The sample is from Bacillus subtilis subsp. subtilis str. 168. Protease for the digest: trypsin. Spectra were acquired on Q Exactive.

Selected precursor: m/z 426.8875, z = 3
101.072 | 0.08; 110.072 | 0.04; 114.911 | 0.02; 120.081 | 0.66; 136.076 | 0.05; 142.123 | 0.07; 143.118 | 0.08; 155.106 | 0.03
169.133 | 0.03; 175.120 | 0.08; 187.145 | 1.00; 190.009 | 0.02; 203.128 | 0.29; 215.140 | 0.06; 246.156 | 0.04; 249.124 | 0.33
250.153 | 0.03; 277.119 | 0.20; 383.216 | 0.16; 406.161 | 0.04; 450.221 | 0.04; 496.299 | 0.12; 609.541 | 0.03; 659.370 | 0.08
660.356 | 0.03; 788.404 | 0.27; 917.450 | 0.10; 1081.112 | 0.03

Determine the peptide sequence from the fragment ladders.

The precursor, m/z 426.8875 with charge state 3+, has neutral mass 1277.641 Da.

y series | from C-terminus | start H2O + H+ (19.018):
y1 175.120: +156.102 = R
y2 246.156: +71.036 = A
y3 383.216: +137.060 = H
y4 496.299: +113.083 = L/I
y5 659.370: +163.071 = Y
y6 788.404: +129.034 = E
y7 917.450: +129.046 = E
Gap between the last y ion and the whole peptide (MH+): 361.20 = residues not identified by this step

What the steps support is (361.20 Da)EEYLHAR; they leave the rest open. Mass does not tell L from I, so L stands for either.

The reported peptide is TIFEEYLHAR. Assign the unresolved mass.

TIF accounts for the 361.20 gap (calc. 361.200).
Whole peptide: calculated 1277.640 Da, measured 1277.641.

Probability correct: 99%
Fragment ions: imm H 110.07 | imm F 120.08 | imm Y 136.08 | y1 175.12 | a2 187.15 | b2 215.14 | y2 246.16 | FE-CO internal 249.12 | FE internal 277.12 | y3 383.22 | FEE internal 406.16 | y7-H2O++ 450.22 | y4 496.30 | y5 659.37 | y6 788.40 | y7 917.45